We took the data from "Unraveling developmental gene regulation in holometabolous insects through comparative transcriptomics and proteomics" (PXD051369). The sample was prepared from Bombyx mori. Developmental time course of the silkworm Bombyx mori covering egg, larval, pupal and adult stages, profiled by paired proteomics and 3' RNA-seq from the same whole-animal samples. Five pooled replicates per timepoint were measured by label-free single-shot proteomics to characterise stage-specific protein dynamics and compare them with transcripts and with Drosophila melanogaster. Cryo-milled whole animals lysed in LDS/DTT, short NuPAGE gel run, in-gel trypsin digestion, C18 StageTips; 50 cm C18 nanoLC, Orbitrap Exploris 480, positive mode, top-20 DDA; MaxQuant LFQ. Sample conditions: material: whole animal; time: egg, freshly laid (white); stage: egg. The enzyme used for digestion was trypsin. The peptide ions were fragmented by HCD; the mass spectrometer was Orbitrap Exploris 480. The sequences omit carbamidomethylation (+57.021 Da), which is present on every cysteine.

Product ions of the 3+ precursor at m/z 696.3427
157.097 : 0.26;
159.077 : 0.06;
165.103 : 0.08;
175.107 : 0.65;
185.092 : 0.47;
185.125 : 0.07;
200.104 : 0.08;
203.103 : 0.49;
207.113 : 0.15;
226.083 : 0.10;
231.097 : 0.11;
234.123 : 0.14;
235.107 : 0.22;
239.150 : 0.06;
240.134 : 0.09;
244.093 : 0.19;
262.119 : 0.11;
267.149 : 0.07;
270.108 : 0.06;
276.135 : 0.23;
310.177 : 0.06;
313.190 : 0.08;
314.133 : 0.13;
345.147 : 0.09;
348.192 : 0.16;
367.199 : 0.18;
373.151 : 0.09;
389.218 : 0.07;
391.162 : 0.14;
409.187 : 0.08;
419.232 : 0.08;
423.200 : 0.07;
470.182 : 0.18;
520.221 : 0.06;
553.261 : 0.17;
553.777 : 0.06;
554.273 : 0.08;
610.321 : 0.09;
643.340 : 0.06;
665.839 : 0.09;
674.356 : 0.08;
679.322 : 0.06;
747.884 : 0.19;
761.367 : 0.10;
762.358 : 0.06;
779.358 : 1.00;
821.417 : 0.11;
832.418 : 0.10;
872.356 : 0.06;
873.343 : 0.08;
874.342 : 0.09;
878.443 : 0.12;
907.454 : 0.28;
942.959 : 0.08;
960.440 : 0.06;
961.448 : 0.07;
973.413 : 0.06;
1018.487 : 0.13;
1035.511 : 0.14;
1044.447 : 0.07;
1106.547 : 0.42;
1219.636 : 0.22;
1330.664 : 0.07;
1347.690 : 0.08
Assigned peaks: 310.177 is y2 +YK; 367.199 is y3 +G; 553.261 is y5 +GE; 779.358 is y7 +PE; 907.454 is y8 +K; 1035.511 is y9 +Q; 1106.547 is y10 +A; 553.777 is y10^2; 1219.636 is y11 +L; 610.321 is y11^2; 1347.690 is y12 +Q; 674.356 is y12^2; 747.884 is y13^2 +F; 821.417 is y14^2 +F; 878.443 is y15^2 +N; 942.959 is y16^2 +E; 203.103 is b2 +TT; 1018.487 is y9-17; 1330.664 is y12-17; 665.839 is y12-17^2; 185.092 is b2-18; 314.133 is b3-18; 175.107 is a2; 200.104 is internal-AQ; 226.083 is internal-EN-18; 231.097 is internal-TE; 234.123 is internal-NF-28; 244.093 is internal-EN; 262.119 is internal-NF; 276.135 is internal-FQ; 313.190 is internal-QLA; 373.151 is internal-ENF-18; 389.218 is internal-FQL; 391.162 is internal-ENF; 409.187 is internal-NFF; 423.200 is internal-FFQ
Match: TTENFFQLAQKPEGEGYK
How sure: 99%
Calculated monoisotopic mass: 2086.0007 Da
Precursor error: +2.6 ppm
Bonds covered: 13 of 17
Order not shown by the fragments: P12-E13, G14-E15, Y17-K18